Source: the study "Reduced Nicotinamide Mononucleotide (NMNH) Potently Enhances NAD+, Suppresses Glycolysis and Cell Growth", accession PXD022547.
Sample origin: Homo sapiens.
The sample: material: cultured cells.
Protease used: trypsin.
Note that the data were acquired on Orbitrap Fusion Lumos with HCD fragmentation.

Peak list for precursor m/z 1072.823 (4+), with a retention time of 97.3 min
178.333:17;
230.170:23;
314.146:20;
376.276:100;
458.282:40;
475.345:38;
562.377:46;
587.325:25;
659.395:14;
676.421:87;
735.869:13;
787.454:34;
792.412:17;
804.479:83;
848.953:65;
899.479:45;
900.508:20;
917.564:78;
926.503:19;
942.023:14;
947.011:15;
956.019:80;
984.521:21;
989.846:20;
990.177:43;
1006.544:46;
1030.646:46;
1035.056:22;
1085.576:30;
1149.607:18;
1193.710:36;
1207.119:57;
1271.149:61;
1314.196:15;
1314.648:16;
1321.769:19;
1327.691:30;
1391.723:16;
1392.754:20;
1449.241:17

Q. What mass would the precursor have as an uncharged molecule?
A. 4287.263 Da; that is (m/z − 1.00728) times 4.

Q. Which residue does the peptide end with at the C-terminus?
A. Lysine [K].

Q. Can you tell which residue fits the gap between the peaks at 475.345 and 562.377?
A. The gap comes to 87.032. The residue that fits is serine (S), residue mass 87.032.

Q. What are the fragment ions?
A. 230.170: tag ion, 314.146: internal-QNA, 376.276: y1, 458.282: b2, 475.345: y2, 562.377: y3, 587.325: b3, 659.395: y4-NH3, 676.421: y4, 735.869: b11 2+, 787.454: y5-NH3, 792.412: b12 2+, 804.479: y5, 848.953: b13 2+, 899.479: b14 2+, 917.564: y6, 926.503: b6, 947.011: b15-H2O 2+, 956.019: b15 2+, 1006.544: b16 2+, 1030.646: y7, 1035.056: b17 2+, 1085.576: b18 2+, 1149.607: b19 2+, 1193.710: y8, 1207.119: b20 2+, 1271.149: b21 2+, 1321.769: y9, 1327.691: b22 2+, 1391.723: b23 2+

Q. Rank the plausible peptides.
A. (+229.16)-IDEPLEGSEDRIITITGTQDQIQNAQYLLQNSVK(+229.16), 99%

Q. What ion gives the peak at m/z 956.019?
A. m/z: 956.019 | Ion: b15 2+ | Description: the first 15 residues (IDEPLEGSEDRIITI), charge 2+

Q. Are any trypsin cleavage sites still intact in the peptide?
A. Total missed: 1 (after R11).